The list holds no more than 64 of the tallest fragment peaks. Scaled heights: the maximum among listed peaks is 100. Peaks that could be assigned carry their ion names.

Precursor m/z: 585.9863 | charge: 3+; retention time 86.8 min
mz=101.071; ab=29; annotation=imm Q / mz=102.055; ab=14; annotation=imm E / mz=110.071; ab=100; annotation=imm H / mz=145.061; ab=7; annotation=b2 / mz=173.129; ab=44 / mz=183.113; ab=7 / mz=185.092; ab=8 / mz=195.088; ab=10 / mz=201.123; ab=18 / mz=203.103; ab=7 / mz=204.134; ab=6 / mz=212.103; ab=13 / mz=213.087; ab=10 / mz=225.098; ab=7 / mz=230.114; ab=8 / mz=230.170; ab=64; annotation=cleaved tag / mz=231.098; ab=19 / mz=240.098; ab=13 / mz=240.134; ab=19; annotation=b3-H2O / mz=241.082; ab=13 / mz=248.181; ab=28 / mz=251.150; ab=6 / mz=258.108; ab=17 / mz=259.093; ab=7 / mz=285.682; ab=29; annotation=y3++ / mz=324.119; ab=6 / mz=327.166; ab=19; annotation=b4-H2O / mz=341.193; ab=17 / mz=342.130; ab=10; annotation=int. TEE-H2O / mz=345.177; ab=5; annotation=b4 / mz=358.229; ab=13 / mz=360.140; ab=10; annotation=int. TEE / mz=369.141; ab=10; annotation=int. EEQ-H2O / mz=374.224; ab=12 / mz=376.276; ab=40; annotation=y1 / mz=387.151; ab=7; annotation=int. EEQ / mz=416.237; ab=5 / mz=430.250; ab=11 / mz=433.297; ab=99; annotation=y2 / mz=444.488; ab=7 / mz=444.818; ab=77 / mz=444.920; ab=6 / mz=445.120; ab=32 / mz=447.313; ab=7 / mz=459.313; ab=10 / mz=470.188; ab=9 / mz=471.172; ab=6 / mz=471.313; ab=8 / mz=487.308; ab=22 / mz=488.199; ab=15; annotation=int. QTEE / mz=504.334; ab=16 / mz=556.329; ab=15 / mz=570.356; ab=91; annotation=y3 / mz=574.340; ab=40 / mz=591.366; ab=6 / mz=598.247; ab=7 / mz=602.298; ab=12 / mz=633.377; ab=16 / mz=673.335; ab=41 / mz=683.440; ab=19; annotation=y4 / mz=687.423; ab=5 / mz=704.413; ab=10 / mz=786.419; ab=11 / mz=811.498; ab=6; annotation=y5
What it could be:
1. GSISIQTEEQIHGK[TMT6plex]	secure, 99%
Molecular formula: C72[13C]4H127N20[15N]O26 | Monoisotopic mass: 1754.9366 Da | Precursor mass error: +0.3 ppm | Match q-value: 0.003 | Protein: Semenogelin-2 (SEMG2, Q02383) | Measured neutral mass: 1754.937 Da | Residues whose order the peaks leave open: G1-S2, I3-S4, I5-E9

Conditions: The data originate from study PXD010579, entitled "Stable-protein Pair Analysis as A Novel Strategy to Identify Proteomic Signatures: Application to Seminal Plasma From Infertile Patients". Species of origin: Homo sapiens. Cell-free seminal plasma; reduction with TCEP, alkylation with IAA, acetone precipitation, trypsin digestion; TMT 10-plex labelling, C18 clean-up; nano-LC C18 320 min gradient on LTQ-Orbitrap Velos, positive mode, top-50 HCD MS2. The sample: material: seminal plasma. Enzyme: trypsin. Instrument = LTQ Orbitrap Velos; fragmentation = HCD.